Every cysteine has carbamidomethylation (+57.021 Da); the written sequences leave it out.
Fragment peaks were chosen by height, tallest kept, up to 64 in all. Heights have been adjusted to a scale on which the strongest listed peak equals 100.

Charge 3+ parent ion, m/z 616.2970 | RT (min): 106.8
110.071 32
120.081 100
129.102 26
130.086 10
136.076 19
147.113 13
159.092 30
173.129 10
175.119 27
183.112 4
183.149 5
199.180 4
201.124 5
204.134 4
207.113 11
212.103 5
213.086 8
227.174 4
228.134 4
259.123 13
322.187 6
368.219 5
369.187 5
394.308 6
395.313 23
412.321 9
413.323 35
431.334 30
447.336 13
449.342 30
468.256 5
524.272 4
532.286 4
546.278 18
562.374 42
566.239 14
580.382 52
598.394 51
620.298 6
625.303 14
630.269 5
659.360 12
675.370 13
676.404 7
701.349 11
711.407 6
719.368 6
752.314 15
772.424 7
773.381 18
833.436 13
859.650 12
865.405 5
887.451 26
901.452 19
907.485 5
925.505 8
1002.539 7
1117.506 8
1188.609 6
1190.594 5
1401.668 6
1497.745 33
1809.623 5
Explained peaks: 175.119: y1+, 322.187: y2+, 546.278: y4+, 659.360: y5+, 1002.539: y8+, 1188.609: y9+, 1497.745: y12+, 207.113: a2+, 110.071: immonium H, 120.081: immonium F, 159.092: immonium W
Top hit: FSDPPDWTEILSHFR
Probability: 0.99
PTMs: none
Mass error: +0.3 ppm
Bonds covered: 7 of 14
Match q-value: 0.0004
Protein: ATP-binding cassette sub-family E member 1 (551235, A0A7M7GYE0)
Location: 142-156
Neutral mass: 1845.869 Da

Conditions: Source species: Apis mellifera. The proteins were cleaved with trypsin. Instrument for these spectra: Q Exactive.